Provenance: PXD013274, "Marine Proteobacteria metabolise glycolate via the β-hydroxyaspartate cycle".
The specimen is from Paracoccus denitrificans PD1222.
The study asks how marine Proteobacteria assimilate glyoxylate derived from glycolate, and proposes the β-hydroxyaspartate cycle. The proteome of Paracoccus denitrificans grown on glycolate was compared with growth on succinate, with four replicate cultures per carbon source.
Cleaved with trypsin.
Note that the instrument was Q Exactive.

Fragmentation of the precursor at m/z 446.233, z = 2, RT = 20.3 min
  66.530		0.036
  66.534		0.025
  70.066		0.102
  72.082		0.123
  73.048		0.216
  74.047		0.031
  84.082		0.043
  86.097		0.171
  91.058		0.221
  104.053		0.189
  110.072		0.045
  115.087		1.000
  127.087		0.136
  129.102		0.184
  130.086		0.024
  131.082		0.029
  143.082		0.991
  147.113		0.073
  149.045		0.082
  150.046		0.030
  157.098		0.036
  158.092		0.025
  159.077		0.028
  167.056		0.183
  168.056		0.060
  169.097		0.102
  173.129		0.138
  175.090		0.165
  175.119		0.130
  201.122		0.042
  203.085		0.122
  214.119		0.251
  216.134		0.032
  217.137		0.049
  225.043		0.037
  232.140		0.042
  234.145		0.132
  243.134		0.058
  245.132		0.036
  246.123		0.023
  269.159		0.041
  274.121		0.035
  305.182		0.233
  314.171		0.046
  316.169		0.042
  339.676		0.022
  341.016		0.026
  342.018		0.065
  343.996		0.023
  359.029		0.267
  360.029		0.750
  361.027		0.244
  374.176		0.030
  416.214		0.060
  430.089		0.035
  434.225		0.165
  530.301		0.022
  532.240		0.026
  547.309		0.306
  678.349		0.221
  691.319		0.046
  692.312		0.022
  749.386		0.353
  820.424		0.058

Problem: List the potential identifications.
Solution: AAAMLEASK (secure, 99%)

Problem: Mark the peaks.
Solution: 84.082 is K-NH3 immonium | 86.097 is L/I immonium | 104.053 is M immonium | 115.087 is a2 | 129.102 is y1-H2O | 130.086 is y1-NH3 | 131.082 is int. AS-CO | 143.082 is b2 | 147.113 is y1 | 159.077 is int. AS | 175.090 is int. AM-CO | 203.085 is int. AM | 214.119 is b3 | 216.134 is y2-H2O | 217.137 is int. ML-CO | 234.145 is y2 | 243.134 is int. LE | 245.132 is int. ML | 274.121 is int. AAM | 305.182 is y3 | 314.171 is int. LEA | 316.169 is int. AML | 339.676 is y6++ | 374.176 is int. MLE | 416.214 is y4-H2O | 434.225 is y4 | 547.309 is y5 | 678.349 is y6 | 749.386 is y7 | 820.424 is y8